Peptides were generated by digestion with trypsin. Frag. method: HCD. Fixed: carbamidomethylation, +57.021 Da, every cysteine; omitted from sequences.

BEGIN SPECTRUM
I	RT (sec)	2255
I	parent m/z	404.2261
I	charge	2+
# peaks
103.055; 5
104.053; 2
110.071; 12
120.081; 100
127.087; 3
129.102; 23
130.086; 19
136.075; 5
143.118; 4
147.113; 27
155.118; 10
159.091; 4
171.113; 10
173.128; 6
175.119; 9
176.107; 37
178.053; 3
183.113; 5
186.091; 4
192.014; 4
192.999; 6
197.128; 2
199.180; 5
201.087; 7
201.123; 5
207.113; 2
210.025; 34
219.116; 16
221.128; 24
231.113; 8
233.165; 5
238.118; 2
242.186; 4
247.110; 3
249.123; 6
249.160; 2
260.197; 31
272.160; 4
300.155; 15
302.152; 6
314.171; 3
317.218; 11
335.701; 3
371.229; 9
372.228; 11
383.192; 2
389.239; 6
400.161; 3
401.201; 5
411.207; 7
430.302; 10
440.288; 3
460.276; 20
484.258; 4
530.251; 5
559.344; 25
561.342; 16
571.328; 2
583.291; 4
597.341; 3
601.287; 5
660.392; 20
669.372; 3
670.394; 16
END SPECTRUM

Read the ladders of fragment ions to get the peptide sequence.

Precursor m/z 404.2261 at 2+ works out to 806.438 Da neutral mass.

y series | from C-terminus | start H2O + H+ (19.018):
y1 147.113: +128.095 = K
y2 260.197: +113.084 = L/I
y3 317.218: +57.021 = G
y4 430.302: +113.084 = L/I
y5 561.342: +131.040 = M
Delta (MH+ - last y): 246.10 = a gap, perhaps M(+15.99) + V

So far the sequence reads [246.10 Da]MLGLK, with masses in place of the unread parts. Read L as L or I.

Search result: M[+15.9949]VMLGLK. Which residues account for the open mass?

- M[+15.9949]V: calculated 246.104, observed 246.10
Whole peptide: calculated 806.439 Da, measured 806.438.

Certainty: 98%
Fragment assignments: 260.197: y2 | 147.113: y1 | 129.102: y1-H2O | 130.086: y1-NH3 | 219.116: a2 | 561.342: y5 | 372.228: prec-CH4SO^2 | 317.218: y3 | 430.302: y4 | 302.152: int(MLG) | 183.113: b2-CH4SO | 530.251: b5-H2O | 242.186: y2-H2O | 484.258: b5-CH4SO | 247.110: b2 | 597.341: b6-CH4SO | 104.053: immonium M
Probably mixed in: FTVAELK/2 at m/z 404.23, with 249.123: b2 | 389.239: y3 | 460.276: y4 | 559.344: y5 | 660.392: y6